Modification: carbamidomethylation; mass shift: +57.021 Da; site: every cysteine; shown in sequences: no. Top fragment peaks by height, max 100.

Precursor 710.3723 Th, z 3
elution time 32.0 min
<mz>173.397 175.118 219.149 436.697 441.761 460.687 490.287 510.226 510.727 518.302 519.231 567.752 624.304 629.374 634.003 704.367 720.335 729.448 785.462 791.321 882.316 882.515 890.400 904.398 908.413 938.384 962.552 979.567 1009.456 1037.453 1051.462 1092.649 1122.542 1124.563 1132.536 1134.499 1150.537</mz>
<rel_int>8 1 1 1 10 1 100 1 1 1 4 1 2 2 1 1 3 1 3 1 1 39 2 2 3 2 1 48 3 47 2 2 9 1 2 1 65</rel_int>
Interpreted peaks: y_9^2+ = 490.287 | b_10 = 1150.537 | y_9 = 979.567 | b_9 = 1037.453 | y_8 = 882.515 | y_8^2+ = 441.761 | a_10 = 1122.542 | b_9^2+ = 519.231 | b_8 = 908.413 | y_7 = 785.462 | a_9 = 1009.456 | b_6 = 720.335 | b_8-H2O = 890.400 | y_10 = 1092.649 | b_10-H2O = 1132.536 | y_5 = 629.374 | b_11^2+ = 624.304 | y_1 = 175.118 | b_9-H2O^2+ isotope = 510.727 | b_9-H2O^2+ = 510.226 | a_2 = 219.149 | parent-H2O^3+ = 704.367
Candidate sequences:
- VFSRDDSTELPPGVNQLVR (0.90)
PTMs: none | Theoretical neutral mass: 2128.0913 Da | Precursor mass error: +1.8 ppm | Matched intensity: 93% | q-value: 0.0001 | From protein: DNA-directed RNA polymerase subunit beta (rpoB, A0A0D8FWV3) | Protein positions: 843-861 | Organism: Ferrimicrobium acidiphilum | Precursor neutral mass: 2128.095 Da | Order taken from the database: V1-D6, S7-T8, G13-V14, N15-V18

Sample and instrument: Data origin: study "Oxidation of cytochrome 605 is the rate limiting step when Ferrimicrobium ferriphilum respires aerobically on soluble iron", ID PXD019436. Source species: Ferrimicrobium acidiphilum DSM 19497. Sample conditions: run type: fraction series; strain: DSM 19497; material: cells; fraction: basic reverse phase fraction 11. Cleavage enzyme: trypsin. Data were collected with HCD fragmentation on Orbitrap Fusion.